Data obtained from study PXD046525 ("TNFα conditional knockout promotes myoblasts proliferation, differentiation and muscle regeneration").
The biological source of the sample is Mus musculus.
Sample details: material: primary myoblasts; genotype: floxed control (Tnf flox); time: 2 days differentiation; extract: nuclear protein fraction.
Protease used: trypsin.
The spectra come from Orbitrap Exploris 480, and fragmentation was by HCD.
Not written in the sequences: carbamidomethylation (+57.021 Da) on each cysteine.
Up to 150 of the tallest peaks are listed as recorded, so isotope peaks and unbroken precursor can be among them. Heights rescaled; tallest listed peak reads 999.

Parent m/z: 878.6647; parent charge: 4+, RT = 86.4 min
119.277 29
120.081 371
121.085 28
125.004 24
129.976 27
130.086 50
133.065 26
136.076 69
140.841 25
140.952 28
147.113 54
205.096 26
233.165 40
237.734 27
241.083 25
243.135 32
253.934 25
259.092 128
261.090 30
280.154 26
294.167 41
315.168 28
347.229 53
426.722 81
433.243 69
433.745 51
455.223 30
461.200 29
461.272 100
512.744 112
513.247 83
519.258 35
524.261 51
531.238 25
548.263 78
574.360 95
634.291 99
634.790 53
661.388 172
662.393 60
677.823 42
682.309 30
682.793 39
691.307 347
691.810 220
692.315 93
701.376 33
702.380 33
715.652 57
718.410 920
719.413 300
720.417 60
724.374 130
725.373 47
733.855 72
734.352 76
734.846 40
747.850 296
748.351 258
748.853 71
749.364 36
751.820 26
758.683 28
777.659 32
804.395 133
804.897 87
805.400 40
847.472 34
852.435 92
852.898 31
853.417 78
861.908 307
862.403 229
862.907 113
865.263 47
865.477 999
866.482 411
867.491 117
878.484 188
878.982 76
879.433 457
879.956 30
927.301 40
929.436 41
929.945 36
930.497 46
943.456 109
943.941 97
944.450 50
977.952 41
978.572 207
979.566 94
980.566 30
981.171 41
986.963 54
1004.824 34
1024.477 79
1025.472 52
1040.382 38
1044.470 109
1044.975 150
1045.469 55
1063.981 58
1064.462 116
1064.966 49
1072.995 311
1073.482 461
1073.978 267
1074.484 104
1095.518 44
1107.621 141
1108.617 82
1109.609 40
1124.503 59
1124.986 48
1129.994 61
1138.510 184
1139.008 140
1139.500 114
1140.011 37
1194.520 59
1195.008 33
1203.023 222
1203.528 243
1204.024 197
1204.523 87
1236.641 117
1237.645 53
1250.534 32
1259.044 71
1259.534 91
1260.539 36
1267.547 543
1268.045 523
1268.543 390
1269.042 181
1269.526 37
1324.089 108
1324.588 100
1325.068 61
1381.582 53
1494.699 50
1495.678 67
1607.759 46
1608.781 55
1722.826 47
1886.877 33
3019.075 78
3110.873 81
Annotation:
y1 147.113
y3 347.229
y4 461.272
y5 574.360
y6 661.388
y7 718.410
y8 865.477
y8++ 433.243
y9 978.572
y10 1107.621
y11 1236.641
b2 294.167
b4 524.261
b6 724.374
b7 852.435
b7++ 426.722
b8++ 455.223
b9 1024.477
b9++ 512.744
b10 1095.518
b10++ 548.263
b12 1267.547
b12++ 634.291
b13 1381.582
b13++ 691.307
b13+++ 461.200
b14 1494.699
b14++ 747.850
b15 1607.759
b15++ 804.395
b16 1722.826
b16++ 861.908
b17++ 943.456
b18++ 986.963
b19++ 1044.470
b20++ 1072.995
b20+++ 715.652
b21++ 1138.510
b22++ 1203.023
b24++ 1324.089
y1-NH3 130.086
y7-NH3 701.376
y8-H2O 847.472
y15-H2O 1608.781
y17-H2O 1886.877
y17-H2O++ 943.941
b12-NH3 1250.534
b13-H2O++ 682.309
b13-NH3++ 682.793
b16-H2O++ 852.898
b18-H2O++ 977.952
b20-H2O++ 1063.981
b20-NH3++ 1064.462
b21-NH3++ 1129.994
b22-NH3++ 1194.520
b23-NH3++ 1259.044
int FG 205.096
int EE-H2O 241.083
int EI 243.135
int EE 259.092
int ME 261.090
int SLN 315.168
F immonium 120.081
Y immonium 136.076
F immonium 13C 121.085
y8++ 13C 433.745
b9++ 13C 513.247
b12++ 13C 634.790
y6 13C 662.393
b13++ 13C 691.810
b13++ 13C2 692.315
y7 13C 719.413
y7 13C2 720.417
b6 13C 725.373
b14++ 13C 748.351
b14++ 13C2 748.853
b15++ 13C 804.897
b15++ 13C2 805.400
b16++ 13C 862.403
b16++ 13C2 862.907
y8 13C 866.482
y8 13C2 867.491
y17-H2O++ 13C 944.450
b9 13C 1025.472
b19++ 13C 1044.975
b19++ 13C2 1045.469
b20-NH3++ 13C 1064.966
y10 13C 1108.617
b21++ 13C 1139.008
b21++ 13C2 1139.500
b21++ 13C3 1140.011
b22++ 13C 1203.528
b22++ 13C2 1204.024
b22++ 13C3 1204.523
y11 13C 1237.645
b12 13C 1268.543
b24++ 13C 1324.588
Top hit: RHTESIQGDAGDNILDYSDGMEEIFGSLNSLK
Reliability: confident
PTMs: none | Bonds covered: 26 of 31 | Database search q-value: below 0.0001 | Measured neutral mass: 3510.630 Da